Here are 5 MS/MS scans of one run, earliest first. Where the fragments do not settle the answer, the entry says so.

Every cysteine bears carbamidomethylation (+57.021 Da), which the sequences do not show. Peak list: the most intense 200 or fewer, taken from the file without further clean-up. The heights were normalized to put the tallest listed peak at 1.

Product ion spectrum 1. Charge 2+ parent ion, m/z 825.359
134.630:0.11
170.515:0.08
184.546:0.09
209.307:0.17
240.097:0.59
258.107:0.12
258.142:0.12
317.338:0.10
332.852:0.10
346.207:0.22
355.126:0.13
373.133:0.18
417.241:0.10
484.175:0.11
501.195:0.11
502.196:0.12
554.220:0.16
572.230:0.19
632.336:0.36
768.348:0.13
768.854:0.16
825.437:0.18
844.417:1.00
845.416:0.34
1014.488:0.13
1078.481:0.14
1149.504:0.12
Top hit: (ac)-NTDQASM(ox)PDNTAAQK 85%
Theoretical neutral mass: 1648.6999 Da; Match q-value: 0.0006; Observed mass: 1648.703 Da
Peak identities:
y3 +AQK	346.207
y4 +A	417.241
y6 +NT	632.336
y8 +PD	844.417
y10 +SM(ox)	1078.481
y11 +A	1149.504
b2 +(ac)-NT	258.107
b3 +D	373.133
b4 +Q	501.195
b5 +A	572.230
y2-NH3	258.142
y10-CH4SO	1014.488
b2-H2O	240.097
b3-H2O	355.126
b5-H2O	554.220
y8 iso1	845.416

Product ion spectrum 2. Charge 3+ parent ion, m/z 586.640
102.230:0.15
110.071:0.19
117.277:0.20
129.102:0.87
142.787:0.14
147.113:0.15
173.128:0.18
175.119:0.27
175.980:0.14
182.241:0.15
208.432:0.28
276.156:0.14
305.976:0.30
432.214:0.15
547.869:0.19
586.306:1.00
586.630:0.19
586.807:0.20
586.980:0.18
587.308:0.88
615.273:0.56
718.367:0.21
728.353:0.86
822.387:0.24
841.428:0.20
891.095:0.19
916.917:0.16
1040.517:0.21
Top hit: (ac)-ASREEILAQAKENEK 35%
Observed mass: 1756.898 Da
Peak identities:
y1 +K	147.113
y2 +E	276.156
y6	718.367
b5	615.273
b6 +I	728.353
b7 +L	841.428
b9 +AQ	1040.517
y1-H2O	129.102

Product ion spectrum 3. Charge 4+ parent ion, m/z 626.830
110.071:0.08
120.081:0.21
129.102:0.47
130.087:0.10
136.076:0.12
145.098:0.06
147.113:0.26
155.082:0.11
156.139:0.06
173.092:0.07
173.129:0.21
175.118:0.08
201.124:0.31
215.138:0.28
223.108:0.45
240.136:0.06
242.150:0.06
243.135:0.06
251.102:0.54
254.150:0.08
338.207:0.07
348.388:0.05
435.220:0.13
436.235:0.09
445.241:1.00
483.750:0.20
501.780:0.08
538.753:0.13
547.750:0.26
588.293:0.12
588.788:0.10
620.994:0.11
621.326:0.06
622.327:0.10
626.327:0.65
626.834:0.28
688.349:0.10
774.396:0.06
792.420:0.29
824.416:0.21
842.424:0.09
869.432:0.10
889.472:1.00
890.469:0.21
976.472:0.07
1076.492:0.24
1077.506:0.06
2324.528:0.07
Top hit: ELIQKDDITASLVTTDHSEMKK with an M+2 precursor 90%
Theoretical neutral mass: 2501.2683 Da; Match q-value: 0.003; Organism: Homo sapiens; Observed mass: 2503.291 Da (M+2 peak)
Peak identities:
y1 +K	147.113
y5	622.327
y9	1076.492
y9++	538.753
y10++ +V	588.293
y12++ +SL	688.349
y14++ +TA	774.396
b2 +EL	243.135
b7	842.424
y1-H2O	129.102
y1-NH3	130.087
b3-H2O	338.207
b7-H2O	824.416
a2	215.138
parent++++	626.327
H immonium	110.071

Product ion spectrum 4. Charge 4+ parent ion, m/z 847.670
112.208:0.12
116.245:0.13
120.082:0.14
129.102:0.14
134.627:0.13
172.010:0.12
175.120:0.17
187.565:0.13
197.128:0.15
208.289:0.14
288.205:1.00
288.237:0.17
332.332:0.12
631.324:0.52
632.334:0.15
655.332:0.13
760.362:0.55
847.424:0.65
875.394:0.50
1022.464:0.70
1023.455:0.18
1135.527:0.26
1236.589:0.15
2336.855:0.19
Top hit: QEGTDNEDPVVCLDKKPVIIIFDEPMDIR with an M+2 precursor 45% or QEGTDN(deam)EDPVVCLDKKPVIIIFDEPMDIR with an M+1 precursor 35% or Q(deam)EGTDNEDPVVCLDKKPVIIIFDEPMDIR with an M+1 precursor 10%
A deamidated peptide is hard to tell from a heavier isotope of the unmodified one.
Organism: Homo sapiens; Observed mass: 3386.651 Da (M+2 peak)
Peak identities (best match):
y1 +R	175.120
y2 +I	288.205
y5 +PMD	631.324
y6 +E	760.362
y7 +D	875.394
y8 +F	1022.464
int(PV)	197.128
F immonium	120.082

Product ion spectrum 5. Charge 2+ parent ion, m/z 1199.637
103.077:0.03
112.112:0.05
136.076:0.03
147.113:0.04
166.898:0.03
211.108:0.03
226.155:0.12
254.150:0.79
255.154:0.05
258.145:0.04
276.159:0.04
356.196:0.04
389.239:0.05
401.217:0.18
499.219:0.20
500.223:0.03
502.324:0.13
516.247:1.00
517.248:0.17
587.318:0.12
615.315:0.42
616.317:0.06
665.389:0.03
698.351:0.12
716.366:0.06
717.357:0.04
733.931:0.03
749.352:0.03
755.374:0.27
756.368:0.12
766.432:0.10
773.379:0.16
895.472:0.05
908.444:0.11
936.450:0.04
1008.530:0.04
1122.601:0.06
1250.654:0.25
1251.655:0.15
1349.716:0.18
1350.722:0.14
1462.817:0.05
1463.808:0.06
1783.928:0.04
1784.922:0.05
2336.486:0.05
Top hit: (+26)-INFDVTGYIVGANIETYLLEK 90%
Theoretical neutral mass: 2397.2468 Da; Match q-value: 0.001; Observed mass: 2397.259 Da
Peak identities:
y1 +K	147.113
y2 +E	276.159
y3 +L	389.239
y4 +L	502.324
y5 +Y	665.389
y6 +T	766.432
y7 +E	895.472
y9 +NI	1122.601
y11 +GA	1250.654
y12 +V	1349.716
y13 +I	1462.817
y16 +TGY	1783.928
b2 +(+26)-IN	254.150
b3 +F	401.217
b4 +D	516.247
b5 +V	615.315
b6 +T	716.366
b7 +G	773.379
b8 +Y	936.450
y2-H2O	258.145
b4-NH3	499.219
b6-H2O	698.351
b7-H2O	755.374
b7-NH3	756.368
a1	112.112
a2	226.155
a5	587.318
int(GANI)	356.196
Y immonium	136.076
b2 iso1	255.154
b4-NH3 iso1	500.223
b4 iso1	517.248
b5 iso1	616.317
y11 iso1	1251.655
y12 iso1	1350.722
y13 iso1	1463.808
y16 iso1	1784.922

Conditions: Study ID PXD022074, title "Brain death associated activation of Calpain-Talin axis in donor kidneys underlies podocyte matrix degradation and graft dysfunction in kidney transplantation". Organism(s): Homo sapiens. Recorded for this sample: run type: fraction series; material: kidney cortex biopsy, pooled; fraction: gel slice 05. The proteins were cleaved with trypsin. The instrument was Q Exactive HF.